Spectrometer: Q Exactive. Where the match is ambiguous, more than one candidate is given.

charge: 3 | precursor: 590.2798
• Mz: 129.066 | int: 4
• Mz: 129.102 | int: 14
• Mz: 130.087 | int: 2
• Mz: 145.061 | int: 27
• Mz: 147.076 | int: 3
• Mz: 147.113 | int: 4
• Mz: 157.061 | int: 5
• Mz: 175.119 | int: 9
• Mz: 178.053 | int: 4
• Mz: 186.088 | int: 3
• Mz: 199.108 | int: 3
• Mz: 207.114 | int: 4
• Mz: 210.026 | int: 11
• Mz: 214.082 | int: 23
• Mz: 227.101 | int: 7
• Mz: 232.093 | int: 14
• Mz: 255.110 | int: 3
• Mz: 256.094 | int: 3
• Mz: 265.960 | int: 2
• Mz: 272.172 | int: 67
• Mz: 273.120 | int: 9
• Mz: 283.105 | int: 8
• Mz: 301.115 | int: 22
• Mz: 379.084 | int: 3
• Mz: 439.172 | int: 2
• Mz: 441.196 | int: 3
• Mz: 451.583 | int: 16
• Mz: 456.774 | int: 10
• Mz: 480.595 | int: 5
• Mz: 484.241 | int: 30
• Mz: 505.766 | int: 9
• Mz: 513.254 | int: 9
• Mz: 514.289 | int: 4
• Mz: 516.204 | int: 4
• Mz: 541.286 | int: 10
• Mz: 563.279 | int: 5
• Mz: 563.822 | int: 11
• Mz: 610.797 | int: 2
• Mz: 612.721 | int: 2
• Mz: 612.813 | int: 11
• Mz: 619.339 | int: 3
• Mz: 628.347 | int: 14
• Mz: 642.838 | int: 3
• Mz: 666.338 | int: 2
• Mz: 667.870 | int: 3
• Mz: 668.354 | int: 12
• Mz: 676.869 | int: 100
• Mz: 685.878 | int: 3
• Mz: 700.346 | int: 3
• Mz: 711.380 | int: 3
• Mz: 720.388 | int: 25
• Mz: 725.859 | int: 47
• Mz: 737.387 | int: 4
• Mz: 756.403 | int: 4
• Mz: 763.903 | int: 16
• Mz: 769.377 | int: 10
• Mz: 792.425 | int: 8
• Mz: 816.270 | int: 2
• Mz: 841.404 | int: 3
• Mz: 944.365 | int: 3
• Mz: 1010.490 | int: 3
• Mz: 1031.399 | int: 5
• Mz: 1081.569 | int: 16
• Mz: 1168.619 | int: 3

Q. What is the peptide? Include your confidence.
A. SGSSPEVDSKSRLS(ph)PR
ID confidence: 0.95
Runners-up: -

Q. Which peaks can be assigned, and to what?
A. 145.06 b2 | 175.12 y1 | 199.11 internal PE-CO | 214.08 b3-H2O | 227.10 internal PE | 232.09 b3 | 272.17 y2 | 301.12 b4-H2O | 439.17 y3 | 441.20 internal PEVD | 456.77 y8-H3PO4++ | 505.77 y8++ | 513.25 y13+++ | 514.29 y9-H3PO4++ | 563.28 y9++ | 563.82 y10-H3PO4++ | 612.81 y10++ | 628.35 y11-H3PO4++ | 676.87 y12-H3PO4++ | 700.35 b14-H3PO4++ | 720.39 y13-H3PO4++ | 725.86 y12++ | 763.90 y14-H3PO4++ | 769.38 y13++ | 792.43 y15-H3PO4++ | 841.40 y15++